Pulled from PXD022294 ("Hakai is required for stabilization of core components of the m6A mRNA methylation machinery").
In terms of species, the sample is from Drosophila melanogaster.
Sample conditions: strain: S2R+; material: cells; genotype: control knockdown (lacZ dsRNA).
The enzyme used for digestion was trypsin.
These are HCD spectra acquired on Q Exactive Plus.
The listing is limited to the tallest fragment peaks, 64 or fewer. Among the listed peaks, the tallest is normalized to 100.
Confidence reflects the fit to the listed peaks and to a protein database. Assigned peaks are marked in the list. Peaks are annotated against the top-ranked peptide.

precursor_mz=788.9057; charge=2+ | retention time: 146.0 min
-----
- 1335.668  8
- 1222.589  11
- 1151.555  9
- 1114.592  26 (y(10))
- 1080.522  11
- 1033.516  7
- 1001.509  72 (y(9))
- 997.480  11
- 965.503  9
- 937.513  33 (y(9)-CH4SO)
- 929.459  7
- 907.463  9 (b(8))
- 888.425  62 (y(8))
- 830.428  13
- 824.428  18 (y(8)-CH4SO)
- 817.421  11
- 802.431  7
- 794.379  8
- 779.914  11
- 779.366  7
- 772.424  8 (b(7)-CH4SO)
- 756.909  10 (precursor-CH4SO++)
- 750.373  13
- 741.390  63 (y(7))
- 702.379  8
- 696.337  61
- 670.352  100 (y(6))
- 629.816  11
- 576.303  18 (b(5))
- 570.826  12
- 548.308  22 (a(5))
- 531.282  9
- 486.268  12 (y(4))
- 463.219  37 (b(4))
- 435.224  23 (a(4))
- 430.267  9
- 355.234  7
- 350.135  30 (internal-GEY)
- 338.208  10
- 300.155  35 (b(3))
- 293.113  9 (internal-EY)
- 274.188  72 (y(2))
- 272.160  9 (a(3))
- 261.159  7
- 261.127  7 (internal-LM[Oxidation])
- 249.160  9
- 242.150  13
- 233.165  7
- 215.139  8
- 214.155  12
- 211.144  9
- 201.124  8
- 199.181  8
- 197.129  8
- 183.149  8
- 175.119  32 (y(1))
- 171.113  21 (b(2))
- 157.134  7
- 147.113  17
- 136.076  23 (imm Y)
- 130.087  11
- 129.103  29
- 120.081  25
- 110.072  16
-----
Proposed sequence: LGEYILM[Oxidation]APSPDVR
Conf.: very strong, 99%
PTMs: oxidation on M7 | Molecular formula: C70H113N17O22S | Cleavages seen: 10 of 13 | Protein match: Probable ubiquitin carboxyl-terminal hydrolase FAF (faf, P55824) | Order taken from the database: L1-G2, P9-S10, P11-D12